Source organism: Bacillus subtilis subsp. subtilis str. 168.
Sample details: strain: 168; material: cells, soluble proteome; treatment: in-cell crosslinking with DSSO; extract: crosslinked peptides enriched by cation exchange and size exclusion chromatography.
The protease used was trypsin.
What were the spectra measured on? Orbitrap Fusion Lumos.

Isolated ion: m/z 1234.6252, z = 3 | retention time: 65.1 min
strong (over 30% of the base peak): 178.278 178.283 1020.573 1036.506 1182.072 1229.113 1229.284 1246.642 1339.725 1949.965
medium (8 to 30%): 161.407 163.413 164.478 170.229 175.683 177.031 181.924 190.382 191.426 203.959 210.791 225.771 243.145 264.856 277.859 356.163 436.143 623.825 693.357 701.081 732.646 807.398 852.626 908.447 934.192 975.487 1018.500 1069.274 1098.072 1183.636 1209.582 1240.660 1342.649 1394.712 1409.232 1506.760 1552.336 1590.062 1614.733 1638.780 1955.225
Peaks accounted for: 693.357 is y6; 807.398 is y7; 908.447 is y8; 1036.506 is y10; 1246.642 is y12; 623.825 is y12^2; 1018.500 is y19^2; 1182.072 is y22^2; 1020.573 is b10; 1183.636 is b11; 1240.660 is b12; 1339.725 is b13
Putative peptide: KIVFSSSATVYGVPETSPITEDFPLGATNPYGQTK 0.90
Mods: none | Molecular formula: C168H257N39O55 | Intensity explained: 38% | Backbone bonds with an ion: 10 of 34 | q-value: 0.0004 | From protein: UDP-glucose 4-epimerase (galE, P55180) | Species: Bacillus subtilis | Order taken from the database: K1-V10, P14-T16, S17-F23, P24-L25, G26-A27, P30-K35